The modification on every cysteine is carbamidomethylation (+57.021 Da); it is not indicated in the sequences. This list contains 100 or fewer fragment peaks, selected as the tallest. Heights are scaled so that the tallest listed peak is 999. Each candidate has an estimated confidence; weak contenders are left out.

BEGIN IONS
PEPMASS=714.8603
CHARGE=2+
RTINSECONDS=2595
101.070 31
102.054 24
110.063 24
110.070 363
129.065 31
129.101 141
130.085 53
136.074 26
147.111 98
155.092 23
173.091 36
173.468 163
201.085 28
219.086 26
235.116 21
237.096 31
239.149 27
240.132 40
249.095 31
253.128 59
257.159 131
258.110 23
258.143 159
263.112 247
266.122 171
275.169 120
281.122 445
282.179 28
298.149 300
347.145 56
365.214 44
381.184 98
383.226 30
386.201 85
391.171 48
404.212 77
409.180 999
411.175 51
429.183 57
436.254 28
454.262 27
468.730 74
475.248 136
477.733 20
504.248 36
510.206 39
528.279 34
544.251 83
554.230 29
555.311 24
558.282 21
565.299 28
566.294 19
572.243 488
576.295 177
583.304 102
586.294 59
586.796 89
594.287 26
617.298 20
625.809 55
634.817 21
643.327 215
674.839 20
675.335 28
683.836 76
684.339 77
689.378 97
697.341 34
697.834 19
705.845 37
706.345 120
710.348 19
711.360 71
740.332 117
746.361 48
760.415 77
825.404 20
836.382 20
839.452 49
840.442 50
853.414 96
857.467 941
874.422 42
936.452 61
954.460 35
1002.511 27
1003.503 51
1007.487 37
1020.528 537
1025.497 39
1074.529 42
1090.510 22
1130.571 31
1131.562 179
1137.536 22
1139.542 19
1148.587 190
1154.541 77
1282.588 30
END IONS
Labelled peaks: imm Q 101.070; imm E 102.054; imm H 110.070; y1-H2O+ 129.101; y1-NH3+ 130.085; imm Y 136.074; y1+ 147.111; int. TA 173.091; int. AE 201.085; a2+ 253.128; y2-H2O+ 257.159; y2-NH3+ 258.143; b2-H2O+ 263.112; int. HQ 266.122; y2+ 275.169; b2+ 281.122; int. PAL 282.179; a3+ 381.184; int. PALT 383.226; y3-H2O+ 386.201; b3-H2O+ 391.171; y3+ 404.212; b3+ 409.180; int. HQY 429.183; int. PALTA 454.262; b8-H2O++ 468.730; y4+ 475.248; b8++ 477.733; b9-H2O++ 504.248; a4+ 544.251; b4-H2O+ 554.230; y5-H2O+ 558.282; b4+ 572.243; y5+ 576.295; int. PALTAE 583.304; y11-NH3++ 634.817; y11++ 643.327; y6+ 689.378; precursor-H2O++ 705.845; precursor-NH3++ 706.345; b6+ 740.332; y7+ 760.415; b7-NH3+ 836.382; y8-H2O+ 839.452; y8-NH3+ 840.442; b7+ 853.414; y8+ 857.467; b8-H2O+ 936.452; b8+ 954.460; y9-H2O+ 1002.511; y9-NH3+ 1003.503; b9-H2O+ 1007.487; y9+ 1020.528; b9+ 1025.497; y10-H2O+ 1130.571; y10-NH3+ 1131.562; y10+ 1148.587; b10+ 1154.541; b11+ 1282.588
Peptide: [Acetyl]-THQYPALTAEQK
Match confidence: 99%
Modified residues: acetylation on the N-terminus
Error: +1.1 ppm
Measured neutral mass: 1427.706 Da
Stretches of unproven order: none

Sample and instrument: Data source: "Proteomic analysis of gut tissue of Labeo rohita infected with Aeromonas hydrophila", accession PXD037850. In terms of species, the sample is from Labeo rohita. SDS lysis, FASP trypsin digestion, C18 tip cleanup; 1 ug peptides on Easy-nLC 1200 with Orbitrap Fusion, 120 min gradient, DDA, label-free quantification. Sample conditions: material: intestine tissue; treatment: vehicle (PBS injection); time: 48 hours post infection. Digest: trypsin. Run on Orbitrap Fusion, fragmented with HCD.